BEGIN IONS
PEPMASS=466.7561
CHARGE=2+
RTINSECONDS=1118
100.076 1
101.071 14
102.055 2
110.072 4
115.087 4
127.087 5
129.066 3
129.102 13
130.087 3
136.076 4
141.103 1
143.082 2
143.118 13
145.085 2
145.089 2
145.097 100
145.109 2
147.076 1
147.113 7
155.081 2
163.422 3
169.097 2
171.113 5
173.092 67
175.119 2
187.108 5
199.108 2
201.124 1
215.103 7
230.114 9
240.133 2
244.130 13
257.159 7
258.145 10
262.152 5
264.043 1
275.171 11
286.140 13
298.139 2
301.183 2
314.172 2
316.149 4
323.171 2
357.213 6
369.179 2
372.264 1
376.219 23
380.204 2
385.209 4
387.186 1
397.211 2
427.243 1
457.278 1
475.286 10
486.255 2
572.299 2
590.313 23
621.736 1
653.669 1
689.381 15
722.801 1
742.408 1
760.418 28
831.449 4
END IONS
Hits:
1. TAAVDVTQK, 0.99
PTMs: none
Monoisotopic mass: 931.4975 Da
Mass error: +0.2 ppm
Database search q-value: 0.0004
Neutral mass: 931.498 Da
Peak labels: 147.113: y(1); 275.171: y(2); 376.219: y(3); 475.286: y(4); 590.313: y(5); 689.381: y(6); 760.418: y(7); 831.449: y(8); 173.092: b(2); 244.130: b(3); 129.102: y(1)-H2O; 130.087: y(1)-NH3; 257.159: y(2)-H2O; 258.145: y(2)-NH3; 457.278: y(4)-H2O; 572.299: y(5)-H2O; 742.408: y(7)-H2O; 155.081: b(2)-H2O; 145.097: a(2); 115.087: internal-AA-CO; 143.082: internal-AA; 143.118: internal-AV-CO; 171.113: internal-AV; 187.108: internal-VD-CO; 201.124: internal-VT; 215.103: internal-VD; 230.114: internal-TQ; 286.140: internal-AVD; 298.139: internal-DVT-H2O; 314.172: internal-VDV; 316.149: internal-DVT; 385.209: internal-AVDV; 101.071: Q immonium

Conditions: Species: Sus scrofa domesticus. EVs isolated from serum-free conditioned medium of primary endometrial cells; proteins separated by 12.5% SDS-PAGE, in-gel trypsin digestion; nano-RP C18 LC (100 min gradient) on Q Exactive Plus, DDA; emPAI quantification. Experimental condition: strain: primary endometrial cells; material: extracellular vesicles from cell culture medium; medium: DMEM without fetal bovine serum. The protease here was trypsin.